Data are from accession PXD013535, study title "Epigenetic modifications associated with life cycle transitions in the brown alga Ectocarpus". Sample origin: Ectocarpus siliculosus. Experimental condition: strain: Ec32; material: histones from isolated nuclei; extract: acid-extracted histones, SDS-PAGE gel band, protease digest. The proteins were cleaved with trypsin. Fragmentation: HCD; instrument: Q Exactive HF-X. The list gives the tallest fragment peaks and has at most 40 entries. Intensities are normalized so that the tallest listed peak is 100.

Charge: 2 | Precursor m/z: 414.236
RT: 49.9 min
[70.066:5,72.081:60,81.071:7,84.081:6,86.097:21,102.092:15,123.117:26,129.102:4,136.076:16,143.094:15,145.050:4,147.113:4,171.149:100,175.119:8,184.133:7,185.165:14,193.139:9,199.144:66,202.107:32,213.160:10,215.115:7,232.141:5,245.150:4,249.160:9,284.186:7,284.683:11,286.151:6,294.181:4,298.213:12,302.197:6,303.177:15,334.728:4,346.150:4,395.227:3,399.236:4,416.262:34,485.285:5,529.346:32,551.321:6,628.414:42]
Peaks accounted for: 72.081 is V immonium, 84.081 is K-NH3 immonium, 86.097 is L/I immonium, 129.102 is y1-H2O, 136.076 is Y immonium, 147.113 is y1, 249.160 is a2, 294.181 is y2, 395.227 is y3, 551.321 is y5
Peptide: LYGVTFK
P(correct): 95%
Could also be: none
PTMs: none; Elemental formula: C41H62N8O10; From protein: 60S ribosomal protein L31 (Esi_0141_0063, D8LF70); Position in protein: 23-29; Organism: Ectocarpus siliculosus
Further peaks fit a co-eluting peptide: VVVLLAGR (2+, m/z 413.78): 175.119 is y1, 199.144 is b2, 232.141 is y2, 298.213 is b3, 303.177 is y3, 416.262 is y4, 529.346 is y5, 628.414 is y6